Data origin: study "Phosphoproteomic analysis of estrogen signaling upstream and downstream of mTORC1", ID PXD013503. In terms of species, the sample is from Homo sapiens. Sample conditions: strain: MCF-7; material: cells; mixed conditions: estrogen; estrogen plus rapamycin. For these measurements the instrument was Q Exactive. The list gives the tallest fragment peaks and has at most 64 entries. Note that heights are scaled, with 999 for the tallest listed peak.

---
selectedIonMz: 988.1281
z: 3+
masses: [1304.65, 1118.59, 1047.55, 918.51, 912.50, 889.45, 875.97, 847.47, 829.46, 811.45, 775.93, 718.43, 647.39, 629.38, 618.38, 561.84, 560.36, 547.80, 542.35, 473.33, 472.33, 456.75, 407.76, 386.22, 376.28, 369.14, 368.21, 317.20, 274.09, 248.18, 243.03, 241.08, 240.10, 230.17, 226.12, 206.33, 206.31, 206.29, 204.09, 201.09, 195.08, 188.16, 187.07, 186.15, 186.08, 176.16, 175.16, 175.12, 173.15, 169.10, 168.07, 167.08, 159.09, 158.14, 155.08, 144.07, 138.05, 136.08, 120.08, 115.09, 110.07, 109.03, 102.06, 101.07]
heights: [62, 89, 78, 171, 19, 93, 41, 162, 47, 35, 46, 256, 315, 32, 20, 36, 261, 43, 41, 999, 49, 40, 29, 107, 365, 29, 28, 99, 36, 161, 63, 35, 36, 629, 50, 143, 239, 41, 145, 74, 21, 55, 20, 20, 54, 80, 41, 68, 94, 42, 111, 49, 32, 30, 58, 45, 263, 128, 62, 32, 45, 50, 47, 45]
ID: (tmt)-SS(ph)K(tmt)AS(ph)LGS(ph)LEGEAEAEASSPK(tmt), probability 0.90 or (tmt)-S(ph)SK(tmt)AS(ph)LGS(ph)LEGEAEAEASSPK(tmt), probability 0.05
PTMs: a TMT 6/10/11-plex tag on the N-terminus, phosphorylation on S2, a TMT 6/10/11-plex tag on K3, phosphorylation on S5, phosphorylation on S8 and a TMT 6/10/11-plex tag on K21 | Formula: C107[13C]12H202N26[15N]3O51P3 | Theoretical neutral mass: 2961.3631 Da | Precursor mass error: -0.2 ppm | Share of listed intensity explained: 59% | From protein: Neuroblast differentiation-associated protein AHNAK (AHNAK, Q09666) | Location: 5745-5765 | Species: Homo sapiens | Measured neutral mass: 2961.362 Da | Residues the ladder does not order: S2-A4, S5-E10, G11-E12
Ion assignments, taking the likeliest candidate: 102.06 is immonium E, 187.07 is int(EG), 201.09 is int(EA), 230.17 is whole tag, 317.20 is b(1), 376.28 is y(1), 386.22 is b(2)-H3PO4, 407.76 is b(4)-H3PO4(2+), 456.75 is b(4)(2+), 473.33 is y(2), 542.35 is y(3)-H2O, 547.80 is b(6)-H3PO4(2+), 560.36 is y(3), 629.38 is y(4)-H2O, 647.39 is y(4), 718.43 is y(5), 829.46 is y(6)-H2O, 847.47 is y(6), 912.50 is b(4), 918.51 is y(7), 1047.55 is y(8), 1118.59 is y(9), 1304.65 is y(11)